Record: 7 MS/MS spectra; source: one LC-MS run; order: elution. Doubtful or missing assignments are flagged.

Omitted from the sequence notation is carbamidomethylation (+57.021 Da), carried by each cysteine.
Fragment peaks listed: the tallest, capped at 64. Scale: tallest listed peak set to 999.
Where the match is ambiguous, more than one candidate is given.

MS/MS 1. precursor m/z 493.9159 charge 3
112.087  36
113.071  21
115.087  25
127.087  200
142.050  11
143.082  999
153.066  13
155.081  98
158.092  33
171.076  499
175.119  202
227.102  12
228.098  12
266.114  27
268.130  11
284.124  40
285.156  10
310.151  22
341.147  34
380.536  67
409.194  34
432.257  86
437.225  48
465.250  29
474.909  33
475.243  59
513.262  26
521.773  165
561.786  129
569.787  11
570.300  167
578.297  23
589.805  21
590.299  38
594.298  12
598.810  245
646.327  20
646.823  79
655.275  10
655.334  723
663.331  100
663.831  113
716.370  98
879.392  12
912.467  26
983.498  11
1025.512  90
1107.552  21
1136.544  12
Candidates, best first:
- GP(ox)P(ox)GPP(ox)GRP(ox)GNSGIR - more likely than not
Ion assignments:
143.082  a2+
655.334  y13++
171.076  b2+
598.810  y12++
175.119  y1+
127.087  internal GP-CO
570.300  y11++
521.773  y10++
561.786  y11-NH3++
716.370  y7+
155.081  internal GP
1025.512  y10-NH3+
432.257  y4+
646.823  y13-NH3++
437.225  y13+++
284.124  b3+
590.299  y12-NH3++
112.087  immonium R-NH3
341.147  b4+
158.092  y1-NH3+
474.909  y14+++
465.250  y9++
266.114  b3-H2O+
513.262  y10-NH3++
912.467  y9-NH3+
589.805  y12-H2O++
646.327  y13-H2O++
153.066  b2-H2O+
594.298  internal P(ox)GPP(ox)GR
227.102  internal P(ox)P(ox)
268.130  internal P(ox)GP

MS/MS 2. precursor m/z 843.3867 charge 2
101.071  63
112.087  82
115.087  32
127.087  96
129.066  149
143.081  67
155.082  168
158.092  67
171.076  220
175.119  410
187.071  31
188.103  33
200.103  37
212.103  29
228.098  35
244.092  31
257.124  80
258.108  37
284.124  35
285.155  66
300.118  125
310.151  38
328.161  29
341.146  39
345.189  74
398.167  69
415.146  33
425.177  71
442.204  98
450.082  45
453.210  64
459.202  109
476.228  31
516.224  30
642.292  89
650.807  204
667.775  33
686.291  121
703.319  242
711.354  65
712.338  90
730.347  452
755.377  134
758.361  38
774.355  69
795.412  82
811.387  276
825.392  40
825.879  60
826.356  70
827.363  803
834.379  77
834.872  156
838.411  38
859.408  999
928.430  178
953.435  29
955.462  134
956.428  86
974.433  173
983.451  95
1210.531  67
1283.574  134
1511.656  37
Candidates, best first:
- GAAGEP(ox)GRDGVP(ox)GGP(ox)GMR - more likely than not
Ion assignments:
859.408  y9+
827.363  b9+
175.119  y1+
703.319  y7+
171.076  internal P(ox)G
650.807  y13++
974.433  y10+
834.872  p-NH3++
129.066  b2+
955.462  a11+
1283.574  y13-NH3+
300.118  internal GEP(ox)
686.291  y7-NH3+
459.202  y4-NH3+
442.204  internal P(ox)GRD
983.451  b11+
712.338  b8+
642.292  y13-NH3++
956.428  y10-H2O+
112.087  immonium R-NH3
257.124  b4+
834.379  p-H2O++
398.167  internal P(ox)GGP(ox)G
143.081  internal AA
158.092  y1-NH3+
101.071  a2+
341.146  internal P(ox)GGP(ox)
1511.656  b17+
258.108  internal AGE
200.103  b3+
228.098  internal P(ox)GG
115.087  internal AA-CO
187.071  internal GE
476.228  y4+
516.224  y5-NH3+

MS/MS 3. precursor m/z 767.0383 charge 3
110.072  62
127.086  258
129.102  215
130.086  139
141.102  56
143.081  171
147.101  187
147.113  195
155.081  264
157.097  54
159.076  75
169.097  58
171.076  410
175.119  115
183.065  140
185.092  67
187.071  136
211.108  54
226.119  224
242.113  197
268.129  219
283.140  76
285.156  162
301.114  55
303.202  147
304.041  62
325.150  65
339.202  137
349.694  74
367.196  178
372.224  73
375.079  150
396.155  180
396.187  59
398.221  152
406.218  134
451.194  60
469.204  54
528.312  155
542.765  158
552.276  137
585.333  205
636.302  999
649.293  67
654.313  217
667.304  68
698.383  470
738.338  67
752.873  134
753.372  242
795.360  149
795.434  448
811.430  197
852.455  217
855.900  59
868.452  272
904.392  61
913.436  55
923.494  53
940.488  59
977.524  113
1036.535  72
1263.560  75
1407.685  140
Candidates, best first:
- GEGGPP(ox)GVAGPP(ox)GGSGP(ox)AGPP(ox)GPQGVK - more likely than not
- GEGGP(ox)PGVAGPP(ox)GGSGP(ox)AGPP(ox)GPQGVK - less likely
Localization is not certain.
Ion assignments, taking the likeliest candidate:
698.383  y7+
795.434  y8+
753.372  y17++ iso1
226.119  internal AGP
268.129  internal GPP(ox)
852.455  y9+
129.102  y1-H2O+
585.333  y6+
242.113  internal GP(ox)A
147.113  y1+
367.196  internal PP(ox)GV
285.156  internal QGV
528.312  y5+
398.221  y8++
795.360  b10+
303.202  y3+
1407.685  y16+
130.086  y1-NH3+
552.276  internal P(ox)GPQGV
187.071  b2+
752.873  y17++
283.140  internal GPQ
159.076  a2+
1263.560  b16+
349.694  y7++
1036.535  y11+
667.304  b8+
649.293  b8-H2O+
738.338  b9+
325.150  internal GGPP(ox)
396.187  internal P(ox)GPQ
301.114  b4+
469.204  internal PP(ox)GGSG
923.494  y10+

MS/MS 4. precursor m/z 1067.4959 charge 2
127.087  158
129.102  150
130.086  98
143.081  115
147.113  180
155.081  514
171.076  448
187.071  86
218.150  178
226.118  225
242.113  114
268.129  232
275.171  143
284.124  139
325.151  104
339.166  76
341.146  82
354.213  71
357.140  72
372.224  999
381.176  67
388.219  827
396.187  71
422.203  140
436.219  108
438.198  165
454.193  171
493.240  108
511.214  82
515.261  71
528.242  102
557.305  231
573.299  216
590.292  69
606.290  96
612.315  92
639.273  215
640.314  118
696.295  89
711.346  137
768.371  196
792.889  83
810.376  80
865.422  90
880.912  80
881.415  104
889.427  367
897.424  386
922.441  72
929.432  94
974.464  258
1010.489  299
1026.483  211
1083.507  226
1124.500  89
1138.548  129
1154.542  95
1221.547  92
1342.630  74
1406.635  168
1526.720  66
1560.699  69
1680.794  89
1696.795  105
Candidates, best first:
- GEPGPP(ox)GPAGFAGPP(ox)GADGQP(ox)GAK - about even
- GEPGPP(ox)GP(ox)AGFAGPP(ox)GADGQPGAK - less likely
- GEP(ox)GPPGPAGFAGPP(ox)GADGQP(ox)GAK - less likely
Localization is not certain.
Ion assignments, taking the likeliest candidate:
388.219  y4+
897.424  y20++
974.464  y22++
268.129  internal GPP(ox)
1083.507  y12+
226.118  internal GPA
573.299  y6+
1026.483  y11+
147.113  y1+
218.150  y2+
454.193  internal PP(ox)GAD
438.198  b5+
129.102  y1-H2O+
275.171  y3+
422.203  internal PGPP(ox)G
284.124  b3+
242.113  internal P(ox)GA
493.240  internal PP(ox)GPAG
436.219  internal PP(ox)GPA
1696.795  y19+
325.151  internal GPP(ox)G
130.086  y1-NH3+
1154.542  y13+
929.432  y10+
187.071  b2+
511.214  internal PP(ox)GADG
341.146  b4+
339.166  internal P(ox)GPA
357.140  internal P(ox)GAD
396.187  internal P(ox)GPAG
381.176  internal EPGP
1526.720  y17+

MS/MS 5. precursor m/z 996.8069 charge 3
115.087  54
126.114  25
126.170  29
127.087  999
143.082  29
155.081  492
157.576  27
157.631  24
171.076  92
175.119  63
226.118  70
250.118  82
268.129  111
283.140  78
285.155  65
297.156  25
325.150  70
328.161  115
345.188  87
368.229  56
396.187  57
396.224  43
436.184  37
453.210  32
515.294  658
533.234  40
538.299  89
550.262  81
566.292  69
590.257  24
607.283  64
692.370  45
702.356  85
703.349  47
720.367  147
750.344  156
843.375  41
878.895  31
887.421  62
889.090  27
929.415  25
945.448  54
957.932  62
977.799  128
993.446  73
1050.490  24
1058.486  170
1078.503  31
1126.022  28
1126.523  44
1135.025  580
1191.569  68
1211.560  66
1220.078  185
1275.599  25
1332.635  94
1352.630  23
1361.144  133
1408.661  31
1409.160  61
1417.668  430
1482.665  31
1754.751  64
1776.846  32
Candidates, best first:
- GPP(ox)GPQGLP(ox)GLAGTAGEP(ox)GRDGNP(ox)GSDGLP(ox)GR - more likely than not
Ion assignments:
127.087  a2+
515.294  y5+
1135.025  y24++
155.081  b2+
1417.668  y30++
1220.078  y26++
1058.486  y11+
750.344  y15++
720.367  b8+
1361.144  y29++
977.799  y31+++
328.161  y3-NH3+
268.129  b3+
1332.635  y28++
171.076  internal P(ox)G
345.188  y3+
702.356  b8-H2O+
250.118  b3-H2O+
550.262  b6+
283.140  internal GPQ
993.446  y21++
226.118  internal PQ
325.150  b4+
566.292  internal P(ox)GPQGL
1191.569  y25++
1211.560  y26-NH3++
607.283  b7+
175.119  y1+
957.932  y20++
887.421  y9+
1409.160  y30-NH3++
396.187  internal P(ox)GPQ
945.448  y30+++
692.370  a8+
1126.523  y24-H2O++ iso1
396.224  internal PQGL
843.375  y17++
533.234  b6-NH3+
453.210  internal P(ox)GPQG
878.895  y18++
1482.665  y15-NH3+
1078.503  y23++
1408.661  y30-H2O++
143.082  internal P(ox)G-CO
1126.022  y24-H2O++
1275.599  y27-NH3++
297.156  a4+
929.415  y19++
590.257  b7-NH3+
1352.630  y29-NH3++

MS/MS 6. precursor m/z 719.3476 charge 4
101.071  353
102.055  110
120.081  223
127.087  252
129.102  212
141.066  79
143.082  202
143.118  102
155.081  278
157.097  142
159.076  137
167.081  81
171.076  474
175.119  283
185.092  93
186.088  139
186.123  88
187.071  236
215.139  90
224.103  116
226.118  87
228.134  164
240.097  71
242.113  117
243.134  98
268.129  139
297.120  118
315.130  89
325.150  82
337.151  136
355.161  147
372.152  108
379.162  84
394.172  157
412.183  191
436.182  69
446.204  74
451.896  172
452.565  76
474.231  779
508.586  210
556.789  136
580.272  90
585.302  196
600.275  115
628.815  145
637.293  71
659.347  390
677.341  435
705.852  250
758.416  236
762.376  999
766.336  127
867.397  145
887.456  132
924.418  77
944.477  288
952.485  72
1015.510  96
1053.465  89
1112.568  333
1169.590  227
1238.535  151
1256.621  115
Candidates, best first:
- GEQGPP(ox)GPP(ox)GFQGLP(ox)GPSGPAGEVGKP(ox)GER - about even
Ion assignments:
762.376  y16++
474.231  y4+
171.076  internal P(ox)G
677.341  y14++
659.347  y6+
101.071  immonium Q
1112.568  y11+
944.477  y9+
175.119  y1+
155.081  internal GP
127.087  internal GP-CO
705.852  y15++
187.071  b2+
758.416  y7+
1169.590  y12+
120.081  immonium F
129.102  internal VG-CO
508.586  y16+++
143.082  internal P(ox)G-CO
585.302  y12++
412.183  internal EQGP
451.896  y14+++
1238.535  b13+
355.161  internal P(ox)GPS
628.815  y13++
157.097  internal VG
186.088  internal QG
268.129  internal GPP(ox)
159.076  a2+
556.789  y11++
887.456  y8+
297.120  b3-H2O+
242.113  internal GPS
224.103  internal GPS-H2O
1256.621  y13+
600.275  internal PP(ox)GFQG
102.055  immonium E
372.152  b4+
1015.510  y10+
185.092  internal PS
1053.465  b11+
315.130  b3+
186.123  internal GK
226.118  internal GPA
325.150  internal GPP(ox)G
167.081  internal PS-H2O
446.204  internal P(ox)GFQ

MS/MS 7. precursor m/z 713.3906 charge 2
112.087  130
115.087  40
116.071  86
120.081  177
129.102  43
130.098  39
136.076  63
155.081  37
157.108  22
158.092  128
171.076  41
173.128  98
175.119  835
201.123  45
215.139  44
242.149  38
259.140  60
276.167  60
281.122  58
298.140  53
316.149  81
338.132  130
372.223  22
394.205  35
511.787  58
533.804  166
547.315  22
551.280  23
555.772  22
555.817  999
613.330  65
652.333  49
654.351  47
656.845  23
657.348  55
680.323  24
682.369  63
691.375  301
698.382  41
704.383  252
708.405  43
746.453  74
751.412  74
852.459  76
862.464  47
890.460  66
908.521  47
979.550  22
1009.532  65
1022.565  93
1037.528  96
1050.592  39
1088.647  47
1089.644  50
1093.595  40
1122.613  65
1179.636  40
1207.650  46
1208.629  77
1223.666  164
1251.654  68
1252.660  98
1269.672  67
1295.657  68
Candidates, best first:
- LSDAGITPLFLTR with a sodium ion in place of a proton (+21.982 Da); the site is not settled - highly likely
Taxon: Homo sapiens
Ion assignments:
175.119  y1+
704.383  p-H2O++
120.081  immonium F
1223.666  a12+
338.132  b3+
112.087  immonium R-NH3
158.092  y1-NH3+
1252.660  b12+ iso1
173.128  a2+
1037.528  b10+
1208.629  y11-NH3+
746.453  y6+
1295.657  y12-NH3+
1251.654  b12+
890.460  b9+
1009.532  a10+
613.330  y11++
276.167  y2+
259.140  y2-NH3+
1089.644  y10+ iso1
1088.647  y10+
862.464  a9+
1207.650  y11-H2O+
201.123  b2+
215.139  internal IT
242.149  internal AGI
680.323  b7+
656.845  y12++
157.108  y1-H2O+
372.223  y3-NH3+

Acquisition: Taxon: Homo sapiens. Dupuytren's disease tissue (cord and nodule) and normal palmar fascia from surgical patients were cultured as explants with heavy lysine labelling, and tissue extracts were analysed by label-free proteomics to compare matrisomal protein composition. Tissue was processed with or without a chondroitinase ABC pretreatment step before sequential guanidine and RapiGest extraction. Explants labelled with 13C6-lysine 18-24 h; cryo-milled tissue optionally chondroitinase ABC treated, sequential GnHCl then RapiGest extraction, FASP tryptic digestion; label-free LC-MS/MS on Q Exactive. The sample: material: normal palmar fascia explant tissue; clinical group: normal (carpal tunnel surgery control). Proteins were cut into peptides with trypsin. Mass spectrometer: Q Exactive.